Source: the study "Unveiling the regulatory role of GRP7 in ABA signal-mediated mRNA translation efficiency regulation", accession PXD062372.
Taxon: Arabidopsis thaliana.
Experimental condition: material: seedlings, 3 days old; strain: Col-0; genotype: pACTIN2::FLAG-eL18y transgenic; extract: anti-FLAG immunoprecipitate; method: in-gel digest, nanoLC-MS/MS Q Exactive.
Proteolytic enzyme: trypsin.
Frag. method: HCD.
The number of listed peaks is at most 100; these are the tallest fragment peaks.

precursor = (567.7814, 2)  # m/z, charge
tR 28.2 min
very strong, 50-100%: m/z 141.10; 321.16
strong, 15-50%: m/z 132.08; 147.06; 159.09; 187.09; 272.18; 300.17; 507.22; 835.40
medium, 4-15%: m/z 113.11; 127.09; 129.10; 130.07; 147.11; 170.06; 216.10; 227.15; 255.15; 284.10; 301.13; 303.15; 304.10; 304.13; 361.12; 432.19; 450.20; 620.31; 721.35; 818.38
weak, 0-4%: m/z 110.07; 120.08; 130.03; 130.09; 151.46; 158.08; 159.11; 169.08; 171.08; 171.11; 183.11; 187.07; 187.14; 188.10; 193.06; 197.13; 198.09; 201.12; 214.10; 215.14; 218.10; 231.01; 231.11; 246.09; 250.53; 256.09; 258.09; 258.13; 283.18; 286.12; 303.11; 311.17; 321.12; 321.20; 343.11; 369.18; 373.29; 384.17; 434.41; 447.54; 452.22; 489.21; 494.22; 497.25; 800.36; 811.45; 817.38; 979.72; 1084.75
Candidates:
* LWNTLGEC(+71.04)K [good]
Modified residues: propionamide on C8; Monoisotopic mass: 1133.5539 Da; Precursor error: -5.0 ppm; Matched intensity: 55%; Bond coverage: 7 of 8; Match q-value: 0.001; Stretches of unproven order: L1-W2
What each peak is: 321.16 y2; 272.18 a2; 507.22 y4; 159.09 immonium W; 300.17 b2; 835.40 y7; 620.31 y5; 432.19 y3-H2O; 721.35 y6; 361.12 int GEC(+71.04); 129.10 y1-H2O; 216.10 int NT; 147.11 y1; 301.13 int WN; 303.15 y2-H2O; 818.38 y7-NH3; 450.20 y3; 304.13 y2-NH3; 304.10 int EC(+71.04); 817.38 y7-H2O; 198.09 int NT-H2O; 187.14 int TL-CO; 343.11 int GEC(+71.04)-H2O; 188.10 int NT-CO; 130.09 y1-NH3; 489.21 y4-H2O; 171.11 int LG; 197.13 int TL-H2O; 187.07 int GE; 215.14 int TL; 497.25 b4-H2O